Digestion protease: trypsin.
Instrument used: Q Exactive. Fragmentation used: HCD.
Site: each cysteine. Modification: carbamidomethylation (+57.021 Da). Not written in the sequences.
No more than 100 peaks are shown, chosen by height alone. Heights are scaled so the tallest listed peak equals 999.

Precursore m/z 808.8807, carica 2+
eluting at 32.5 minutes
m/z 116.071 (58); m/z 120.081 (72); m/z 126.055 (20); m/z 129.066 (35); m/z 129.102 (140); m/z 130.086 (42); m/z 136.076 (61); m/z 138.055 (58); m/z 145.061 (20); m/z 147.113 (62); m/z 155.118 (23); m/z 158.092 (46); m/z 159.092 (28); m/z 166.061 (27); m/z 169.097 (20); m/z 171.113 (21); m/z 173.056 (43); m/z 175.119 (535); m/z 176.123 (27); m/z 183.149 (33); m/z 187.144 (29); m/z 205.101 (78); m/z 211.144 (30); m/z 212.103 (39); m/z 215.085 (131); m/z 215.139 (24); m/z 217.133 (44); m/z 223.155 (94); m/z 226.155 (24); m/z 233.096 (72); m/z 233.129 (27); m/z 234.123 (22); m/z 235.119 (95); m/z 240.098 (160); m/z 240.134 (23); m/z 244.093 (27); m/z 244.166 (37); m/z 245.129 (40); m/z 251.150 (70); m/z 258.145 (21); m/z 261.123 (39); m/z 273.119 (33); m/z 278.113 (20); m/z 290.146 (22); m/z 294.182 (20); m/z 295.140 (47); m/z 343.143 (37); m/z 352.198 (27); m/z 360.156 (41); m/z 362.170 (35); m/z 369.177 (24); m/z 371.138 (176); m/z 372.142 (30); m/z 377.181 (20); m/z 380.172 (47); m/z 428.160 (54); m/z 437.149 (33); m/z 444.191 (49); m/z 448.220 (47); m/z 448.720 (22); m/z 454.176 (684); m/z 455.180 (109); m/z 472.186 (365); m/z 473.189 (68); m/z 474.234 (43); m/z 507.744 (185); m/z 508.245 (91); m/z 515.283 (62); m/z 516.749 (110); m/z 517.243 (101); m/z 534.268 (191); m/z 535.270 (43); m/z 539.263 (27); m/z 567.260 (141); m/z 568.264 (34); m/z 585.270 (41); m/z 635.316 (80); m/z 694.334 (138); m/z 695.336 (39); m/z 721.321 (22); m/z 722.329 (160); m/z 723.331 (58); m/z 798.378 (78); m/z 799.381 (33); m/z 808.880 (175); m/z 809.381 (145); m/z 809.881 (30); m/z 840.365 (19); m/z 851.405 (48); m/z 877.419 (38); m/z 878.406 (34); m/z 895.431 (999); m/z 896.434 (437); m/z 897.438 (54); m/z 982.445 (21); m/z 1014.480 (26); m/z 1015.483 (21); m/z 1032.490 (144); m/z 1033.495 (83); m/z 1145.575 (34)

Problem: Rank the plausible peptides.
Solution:
- (pyro)-QQMTLHPYTPFDR, 0.99

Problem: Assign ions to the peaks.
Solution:
120.081 → Imm-F
136.076 → Imm-Y
158.092 → y1-NH3
175.119 → y1
176.123 → y1 isotope
187.144 → internal TL-CO
205.101 → internal MT-CO
212.103 → a2
215.085 → internal MT-H2O
215.139 → internal TL
217.133 → internal PF-CO
223.155 → internal LH-CO
233.096 → internal MT
233.129 → internal PY-CO
235.119 → internal HP
240.098 → b2
245.129 → internal PF
251.150 → internal LH
261.123 → internal PY
273.119 → y2-NH3
290.146 → y2
343.143 → a3
352.198 → internal TLH
360.156 → internal PFD
362.170 → internal PYT
371.138 → b3
372.142 → b3 isotope
444.191 → a4
448.220 → y7²⁺
448.720 → y7²⁺ isotope
454.176 → b4-H2O
455.180 → b4-H2O isotope
472.186 → b4
473.189 → b4 isotope
474.234 → internal QMTL
507.744 → y8-H2O²⁺
508.245 → y8-H2O²⁺ isotope
516.749 → y8²⁺
517.243 → y4-NH3
534.268 → y4
535.270 → y4 isotope
567.260 → b5-H2O
568.264 → b5-H2O isotope
585.270 → b5
635.316 → y5
694.334 → a6
695.336 → a6 isotope
721.321 → internal PYTPFD
722.329 → b6
723.331 → b6 isotope
798.378 → y6
799.381 → y6 isotope
808.880 → parent²⁺
809.381 → parent²⁺ isotope
809.881 → parent²⁺ 2nd isotope
877.419 → y7-H2O
878.406 → y7-NH3
895.431 → y7
896.434 → y7 isotope
897.438 → y7 2nd isotope
982.445 → b8
1014.480 → y8-H2O
1015.483 → y8-H2O isotope
1032.490 → y8
1033.495 → y8 isotope
1145.575 → y9

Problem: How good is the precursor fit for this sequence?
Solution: The error is +0.9 ppm relative to the theoretical m/z of 808.8799.

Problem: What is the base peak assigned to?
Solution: m/z 895.431: y7, the last 7 residues (PYTPFDR), charge 1+.